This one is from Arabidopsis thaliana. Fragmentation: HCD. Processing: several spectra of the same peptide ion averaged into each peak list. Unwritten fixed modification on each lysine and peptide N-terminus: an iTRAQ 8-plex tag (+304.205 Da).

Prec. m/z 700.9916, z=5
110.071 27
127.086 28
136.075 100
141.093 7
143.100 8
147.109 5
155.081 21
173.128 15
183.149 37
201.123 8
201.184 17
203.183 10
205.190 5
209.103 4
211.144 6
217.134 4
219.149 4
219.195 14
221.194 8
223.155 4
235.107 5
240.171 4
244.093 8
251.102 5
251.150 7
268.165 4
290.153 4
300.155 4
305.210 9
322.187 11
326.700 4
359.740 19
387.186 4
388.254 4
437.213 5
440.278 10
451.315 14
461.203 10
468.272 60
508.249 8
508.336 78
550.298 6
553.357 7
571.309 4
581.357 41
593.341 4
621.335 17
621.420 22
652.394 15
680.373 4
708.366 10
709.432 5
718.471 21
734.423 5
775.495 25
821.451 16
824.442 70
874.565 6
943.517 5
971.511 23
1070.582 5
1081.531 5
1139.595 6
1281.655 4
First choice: YLAGDFVSLADLAHLPFTDYLVGPIGK 99%
Modified residues: only the fixed ones
Matched intensity: 80%
Cleavages seen: 12 of 26
Protein match: Glutathione S-transferase F9 (GSTF9, O80852)
Residues: 155-181
Order not shown by the fragments: G4-D5, S8-L21
Fragment assignments:
451.315 y1
508.336 y2
621.420 y3
718.471 y4
359.740 y4(2+)
775.495 y5
388.254 y5(2+)
874.565 y6
468.272 b1
581.357 b2
652.394 b3
824.442 b5
971.511 b6
1070.582 b7
1139.595 b8-H2O
440.278 a1
553.357 a2
943.517 a6
127.086 internal GP-CO
155.081 internal GP
173.128 internal SL-CO
183.149 internal LP-CO
201.123 internal SL
209.103 internal AH
211.144 internal LP
223.155 internal HL-CO
244.093 internal AGD
251.150 internal HL
268.165 internal GPI
300.155 internal LAD
322.187 internal LAH
387.186 internal SLAD
437.213 internal DLAH
461.203 internal PFTD
110.071 H immonium
136.075 Y immonium
305.210 cleaved tag